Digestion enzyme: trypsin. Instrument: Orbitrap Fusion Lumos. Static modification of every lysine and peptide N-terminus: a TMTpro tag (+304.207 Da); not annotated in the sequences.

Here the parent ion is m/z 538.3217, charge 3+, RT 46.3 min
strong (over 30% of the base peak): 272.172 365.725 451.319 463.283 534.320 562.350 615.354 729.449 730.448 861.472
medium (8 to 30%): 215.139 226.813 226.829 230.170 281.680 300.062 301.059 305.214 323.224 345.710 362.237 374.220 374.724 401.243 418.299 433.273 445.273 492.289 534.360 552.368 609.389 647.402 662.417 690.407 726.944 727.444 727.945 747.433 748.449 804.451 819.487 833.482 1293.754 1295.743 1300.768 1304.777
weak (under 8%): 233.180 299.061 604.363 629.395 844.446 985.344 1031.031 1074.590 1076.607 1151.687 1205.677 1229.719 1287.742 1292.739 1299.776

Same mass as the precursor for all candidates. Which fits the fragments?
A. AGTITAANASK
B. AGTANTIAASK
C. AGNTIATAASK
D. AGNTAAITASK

Option A, AGTITAANASK. Matching the b and y ions to the spectrum gives 7 for A, 4 for B, 3 for C and 3 for D.

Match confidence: 98%
Matched peaks: y1 = 451.319, y3 = 609.389, b2 = 433.273, b3 = 534.320, b4 = 647.402, b5 = 748.449, b6 = 819.487, b4-H2O = 629.395, cleaved tag = 305.214